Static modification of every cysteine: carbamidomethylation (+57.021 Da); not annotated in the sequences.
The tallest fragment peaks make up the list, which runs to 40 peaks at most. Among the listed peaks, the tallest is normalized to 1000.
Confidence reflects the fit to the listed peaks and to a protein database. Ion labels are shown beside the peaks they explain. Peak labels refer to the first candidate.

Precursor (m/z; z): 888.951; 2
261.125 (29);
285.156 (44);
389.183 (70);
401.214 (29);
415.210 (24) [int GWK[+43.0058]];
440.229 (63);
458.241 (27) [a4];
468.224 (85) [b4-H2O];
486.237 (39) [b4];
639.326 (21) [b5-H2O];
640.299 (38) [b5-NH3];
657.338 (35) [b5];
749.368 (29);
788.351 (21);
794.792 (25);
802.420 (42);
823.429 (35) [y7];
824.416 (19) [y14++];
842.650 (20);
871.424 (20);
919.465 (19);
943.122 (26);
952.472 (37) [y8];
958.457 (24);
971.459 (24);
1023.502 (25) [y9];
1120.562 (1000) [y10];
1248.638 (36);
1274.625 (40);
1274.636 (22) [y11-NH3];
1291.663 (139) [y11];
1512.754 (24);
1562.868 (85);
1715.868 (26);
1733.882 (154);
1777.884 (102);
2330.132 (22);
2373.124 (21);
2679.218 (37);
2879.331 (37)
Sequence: ELGWK[+43.0058]PAETFETGIR
Confidence: possible, 40%
Next best: none of these (possible, 60%)
Precursor neutral mass: 1775.887 Da

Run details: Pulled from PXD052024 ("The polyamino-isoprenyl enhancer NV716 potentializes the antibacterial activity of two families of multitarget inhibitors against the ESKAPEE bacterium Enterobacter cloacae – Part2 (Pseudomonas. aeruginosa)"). Sample source (organism): Pseudomonas aeruginosa BWHPSA046. Conditions of this sample: strain: PAO1; material: total cell lysate; extract: streptavidin enrichment of desthiobiotin-clicked proteins. The peptides result from digestion with trypsin. Run on Q Exactive Plus. Processing: isotope clusters collapsed and converted to charge 1; other peaks left as measured.